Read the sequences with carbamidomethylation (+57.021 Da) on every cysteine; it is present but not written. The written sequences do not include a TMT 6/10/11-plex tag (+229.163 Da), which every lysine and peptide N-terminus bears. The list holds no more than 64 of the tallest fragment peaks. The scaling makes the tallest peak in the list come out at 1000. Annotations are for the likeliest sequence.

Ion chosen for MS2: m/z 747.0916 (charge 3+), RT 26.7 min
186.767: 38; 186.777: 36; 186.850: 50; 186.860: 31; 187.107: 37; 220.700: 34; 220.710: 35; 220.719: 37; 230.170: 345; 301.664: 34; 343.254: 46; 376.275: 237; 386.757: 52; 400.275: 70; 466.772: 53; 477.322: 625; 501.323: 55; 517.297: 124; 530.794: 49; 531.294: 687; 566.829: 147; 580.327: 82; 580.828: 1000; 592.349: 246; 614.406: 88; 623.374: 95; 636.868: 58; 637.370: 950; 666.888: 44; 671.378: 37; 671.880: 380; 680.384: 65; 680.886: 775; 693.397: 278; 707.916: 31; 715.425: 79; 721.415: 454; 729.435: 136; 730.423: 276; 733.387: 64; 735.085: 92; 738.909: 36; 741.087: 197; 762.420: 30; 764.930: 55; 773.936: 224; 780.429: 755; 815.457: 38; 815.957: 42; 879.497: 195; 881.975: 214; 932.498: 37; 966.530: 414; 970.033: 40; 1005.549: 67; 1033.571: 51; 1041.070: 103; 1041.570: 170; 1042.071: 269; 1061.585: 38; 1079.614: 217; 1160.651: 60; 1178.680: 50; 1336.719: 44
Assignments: 376.275 [y(1)+] | 477.322 [y(2)+] | 592.349 [y(3)+] | 693.397 [y(4)+] | 780.429 [y(5)+] | 879.497 [y(6)+] | 966.530 [y(7)+] | 1079.614 [y(8)+] | 1178.680 [y(9)+] | 970.033 [y(13)++] | 386.757 [b(3)++] | 466.772 [b(4)++] | 1061.585 [b(5)+] | 531.294 [b(5)++] | 1160.651 [b(6)+] | 580.828 [b(6)++] | 637.370 [b(7)++] | 680.886 [b(8)++] | 730.423 [b(9)++] | 773.936 [b(10)++] | 881.975 [b(12)++] | 932.498 [b(13)++] | 762.420 [y(5)-H2O+] | 671.880 [b(8)-H2O++] | 721.415 [b(9)-H2O++] | 764.930 [b(10)-H2O++] | 815.457 [b(11)-H2O++] | 741.087 [precursor-H2O+++] | 187.107 [internal-SV] | 230.170 [whole tag] | 815.957 [b(11)-H2O++ M+1]
Possible sequences:
#1 AKNCEVLSVSTDTK [near certain]
PTMs: only the fixed ones
Molecular formula: C87[13C]12H170N21[15N]3O31S
Theoretical neutral mass: 2238.2498 Da
Precursor error: +1.4 ppm
Matched intensity: 79%
Backbone bonds with an ion: 12 of 13
Protein: Alkyl hydroperoxide reductase C (DQK91_12665, A0A6P1ZEE0)
Location: 85-98
Taxon: Oceanidesulfovibrio marinus
Observed mass: 2238.253 Da
Order not fixed by the main ion series: K2-N3

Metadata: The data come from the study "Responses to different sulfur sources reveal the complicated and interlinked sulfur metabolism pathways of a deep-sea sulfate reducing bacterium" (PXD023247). Sample: Oceanidesulfovibrio marinus. Enzyme used for proteolysis: trypsin. Instrument and fragmentation method: Q Exactive Plus, HCD.